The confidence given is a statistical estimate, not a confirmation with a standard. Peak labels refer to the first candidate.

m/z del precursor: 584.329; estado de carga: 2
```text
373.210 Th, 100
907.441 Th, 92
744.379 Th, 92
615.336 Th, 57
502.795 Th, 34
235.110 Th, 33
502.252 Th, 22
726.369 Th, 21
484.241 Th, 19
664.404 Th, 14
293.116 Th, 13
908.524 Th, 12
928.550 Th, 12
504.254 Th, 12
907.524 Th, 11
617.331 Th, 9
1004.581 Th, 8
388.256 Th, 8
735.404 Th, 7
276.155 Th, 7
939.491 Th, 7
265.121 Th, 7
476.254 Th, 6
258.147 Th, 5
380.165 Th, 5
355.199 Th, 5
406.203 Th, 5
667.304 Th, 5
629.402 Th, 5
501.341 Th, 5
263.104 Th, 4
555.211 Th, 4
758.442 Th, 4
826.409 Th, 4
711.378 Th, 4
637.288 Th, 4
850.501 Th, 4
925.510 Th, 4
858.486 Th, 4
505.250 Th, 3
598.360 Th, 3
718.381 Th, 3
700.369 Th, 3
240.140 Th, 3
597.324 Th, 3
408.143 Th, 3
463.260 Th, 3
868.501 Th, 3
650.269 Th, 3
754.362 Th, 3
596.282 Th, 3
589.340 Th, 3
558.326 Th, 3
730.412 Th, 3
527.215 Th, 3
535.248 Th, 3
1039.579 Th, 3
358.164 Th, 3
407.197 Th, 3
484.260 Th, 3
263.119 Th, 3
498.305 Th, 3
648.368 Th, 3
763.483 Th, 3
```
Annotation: y3+ at 388.256, y4+ at 501.341, y5+ at 664.404, y6+ at 763.483, y7+ at 850.501, y8+ at 907.524, y9+ at 1004.581, y9++ at 502.795, b5+ at 504.254, b6+ at 667.304, y2-NH3+ at 258.147, a5+ at 476.254, y8+ M+1 at 908.524
Ranking: {"YPGSVYLLQK": 0.90}
Modified residues: none
Matched intensity: 17%
Backbone bonds with an ion: 7 of 9
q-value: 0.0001
Protein match: Phosphatidylserine lipase ABHD16A (ABHD16A, O95870)
Species: Homo sapiens
Neutral mass: 1166.643 Da

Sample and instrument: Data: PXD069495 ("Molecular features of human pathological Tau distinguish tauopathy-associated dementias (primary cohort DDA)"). In terms of species, the sample is from Homo sapiens. Recorded for this sample: material: cerebral cortex; clinical group: Alzheimer disease; extract: sarkosyl-insoluble fraction. The peptides come from proteins digested with trypsin. Recorded on timsTOF Pro.